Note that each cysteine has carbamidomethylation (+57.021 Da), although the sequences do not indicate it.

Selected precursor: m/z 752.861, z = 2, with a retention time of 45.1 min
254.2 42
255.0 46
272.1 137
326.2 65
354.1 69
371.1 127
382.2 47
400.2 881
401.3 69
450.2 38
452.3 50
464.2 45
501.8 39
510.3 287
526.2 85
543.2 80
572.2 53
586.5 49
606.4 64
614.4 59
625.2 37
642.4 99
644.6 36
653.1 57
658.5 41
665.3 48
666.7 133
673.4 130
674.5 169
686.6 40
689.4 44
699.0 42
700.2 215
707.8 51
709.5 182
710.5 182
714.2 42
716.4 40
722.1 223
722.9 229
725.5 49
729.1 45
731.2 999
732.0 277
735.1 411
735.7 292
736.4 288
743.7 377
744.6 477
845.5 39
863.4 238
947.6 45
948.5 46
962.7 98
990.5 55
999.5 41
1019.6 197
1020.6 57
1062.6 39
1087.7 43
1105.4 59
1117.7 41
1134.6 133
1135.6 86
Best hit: (carb)-NNVDGVYNADPRK
Confidence: 75%
Next best: n/a
Peak annotations:
254.2 42 b2-H2O+
255.0 46 b2-NH3+
272.1 137 b2+
326.2 65 unknown
354.1 69 b3-NH3+
371.1 127 b3+
382.2 47 y3-H2O+
400.2 881 y3+
401.3 69 y3+ M+1
450.2 38 unknown
452.3 50 unknown
464.2 45 unknown
501.8 39 unknown
510.3 287 y9++
526.2 85 b5-NH3+
543.2 80 b5+
572.2 53 unknown
586.5 49 y5+
606.4 64 unknown
614.4 59 unknown
625.2 37 b6-NH3+
642.4 99 b6+
644.6 36 unknown
653.1 57 unknown
658.5 41 unknown
665.3 48 unknown
666.7 133 unknown
673.4 130 unknown
674.5 169 y12++
686.6 40 unknown
689.4 44 unknown
699.0 42 unknown
700.2 215 y6+
707.8 51 unknown
709.5 182 unknown
710.5 182 unknown
714.2 42 unknown
716.4 40 unknown
722.1 223 unknown
722.9 229 unknown
725.5 49 unknown
729.1 45 unknown
731.2 999 unknown
732.0 277 unknown
735.1 411 unknown
735.7 292 unknown
736.4 288 unknown
743.7 377 precursor-H2O++
744.6 477 unknown
845.5 39 y7-H2O+
863.4 238 y7+
947.6 45 unknown
948.5 46 unknown
962.7 98 y8+
990.5 55 b9+
999.5 41 unknown
1019.6 197 y9+
1020.6 57 y9+ M+1
1062.6 39 unknown
1087.7 43 unknown
1105.4 59 b10+
1117.7 41 unknown
1134.6 133 y10+
1135.6 86 y10+ M+1

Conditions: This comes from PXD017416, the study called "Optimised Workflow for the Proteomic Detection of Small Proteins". Organism: Bacillus subtilis subsp. subtilis str. 168. Sample conditions: strain: 168 trp+; material: cells; extract: Lys-C digest; method: LTQ Orbitrap Elite, CID. Fragmentation was done with CID. Low-resolution MS/MS; allow 0.5 m/z on fragment masses.